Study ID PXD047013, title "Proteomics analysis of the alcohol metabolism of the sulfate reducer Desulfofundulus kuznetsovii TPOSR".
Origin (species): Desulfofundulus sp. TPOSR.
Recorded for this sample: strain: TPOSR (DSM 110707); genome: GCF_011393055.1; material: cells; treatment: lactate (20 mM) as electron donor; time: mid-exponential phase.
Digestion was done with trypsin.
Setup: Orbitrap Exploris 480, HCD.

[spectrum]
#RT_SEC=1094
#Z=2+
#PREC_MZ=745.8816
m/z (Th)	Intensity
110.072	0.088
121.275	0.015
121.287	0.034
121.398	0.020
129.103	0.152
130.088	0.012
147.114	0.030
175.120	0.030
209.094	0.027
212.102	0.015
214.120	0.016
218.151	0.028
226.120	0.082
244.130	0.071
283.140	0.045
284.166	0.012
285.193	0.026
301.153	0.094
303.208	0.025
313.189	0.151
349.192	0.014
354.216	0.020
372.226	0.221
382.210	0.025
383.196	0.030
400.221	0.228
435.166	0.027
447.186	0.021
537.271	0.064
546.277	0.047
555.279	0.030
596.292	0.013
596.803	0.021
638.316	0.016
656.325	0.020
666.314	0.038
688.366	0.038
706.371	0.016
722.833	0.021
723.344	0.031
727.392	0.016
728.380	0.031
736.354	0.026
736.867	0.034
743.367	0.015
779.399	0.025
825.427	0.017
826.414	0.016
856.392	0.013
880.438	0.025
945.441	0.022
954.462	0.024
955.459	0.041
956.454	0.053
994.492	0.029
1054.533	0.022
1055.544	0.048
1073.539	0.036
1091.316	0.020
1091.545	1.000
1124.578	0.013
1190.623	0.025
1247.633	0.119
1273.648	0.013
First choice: DKGVPNTLETSMAK
Reliability: high
Competing matches: nothing close
Theoretical neutral mass: 1489.7446 Da
Explained intensity: 73%
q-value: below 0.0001
Ion assignments: 147.114: y1, 218.151: y2, 349.192: y3, 537.271: y5, 666.314: y6, 779.399: y7, 880.438: y8, 994.492: y9, 1091.545: y10, 546.277: y10++, 1190.623: y11, 1247.633: y12, 688.366: y13++, 244.130: b2, 301.153: b3, 400.221: b4, 1055.544: b10, 129.103: y1-H2O, 130.088: y1-NH3, 1073.539: y10-H2O, 226.120: b2-H2O, 283.140: b3-H2O, 382.210: b4-H2O, 383.196: b4-NH3, 372.226: a4, 212.102: internal-PN, 285.193: internal-KGV, 555.279: internal-PNTLE, 656.325: internal-PNTLET